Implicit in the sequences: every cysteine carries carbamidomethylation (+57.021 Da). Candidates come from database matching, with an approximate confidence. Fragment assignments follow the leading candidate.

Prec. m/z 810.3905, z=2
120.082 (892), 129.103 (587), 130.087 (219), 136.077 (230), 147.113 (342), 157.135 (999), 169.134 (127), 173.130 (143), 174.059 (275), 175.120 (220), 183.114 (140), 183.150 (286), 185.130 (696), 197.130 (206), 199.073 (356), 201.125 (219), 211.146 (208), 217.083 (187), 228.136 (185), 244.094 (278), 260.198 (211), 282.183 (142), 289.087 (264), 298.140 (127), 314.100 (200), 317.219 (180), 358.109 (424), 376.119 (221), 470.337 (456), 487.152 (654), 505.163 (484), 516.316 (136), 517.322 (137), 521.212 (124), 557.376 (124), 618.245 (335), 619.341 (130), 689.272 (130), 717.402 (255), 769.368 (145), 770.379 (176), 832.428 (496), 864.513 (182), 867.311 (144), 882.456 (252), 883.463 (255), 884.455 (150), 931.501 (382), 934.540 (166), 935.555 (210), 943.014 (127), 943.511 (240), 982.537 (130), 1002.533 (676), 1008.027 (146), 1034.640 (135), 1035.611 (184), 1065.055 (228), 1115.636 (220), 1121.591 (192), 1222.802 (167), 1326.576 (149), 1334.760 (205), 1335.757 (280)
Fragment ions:
* 147.113 = y1
* 260.198 = y2
* 470.337 = y4
* 717.402 = y6
* 832.428 = y7
* 931.501 = y8
* 1002.533 = y9
* 174.059 = b1
* 289.087 = b2
* 376.119 = b3
* 505.163 = b4
* 618.245 = b5
* 129.103 = y1-H2O
* 130.087 = y1-NH3
* 358.109 = b3-H2O
* 487.152 = b4-H2O
Possible sequences:
* (+42.01)-MDSEIAVDCSPLLK: confident
Monoisotopic mass: 1618.7582 Da
Precursor mass error: +5.1 ppm
Bonds covered: 11 of 13
Measured neutral mass: 1618.766 Da
Residues whose order the peaks leave open: C9-S10, P11-L12

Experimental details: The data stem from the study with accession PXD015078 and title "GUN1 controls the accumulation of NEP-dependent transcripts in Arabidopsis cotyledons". Organism(s): Arabidopsis thaliana. Soluble proteins from ground 6 DAS seedlings in HEPES buffer, short SDS-PAGE, in-gel trypsin digestion; nanoLC on a 40 cm C18 column, 60 min gradient, Q Exactive HF DDA (top 30). Conditions of this sample: strain: Col-0; genotype: wild type; material: seedlings (cotyledons); treatment: lincomycin; time: 6 days after sowing; extract: soluble protein fraction. The protein sample was treated with trypsin for digestion.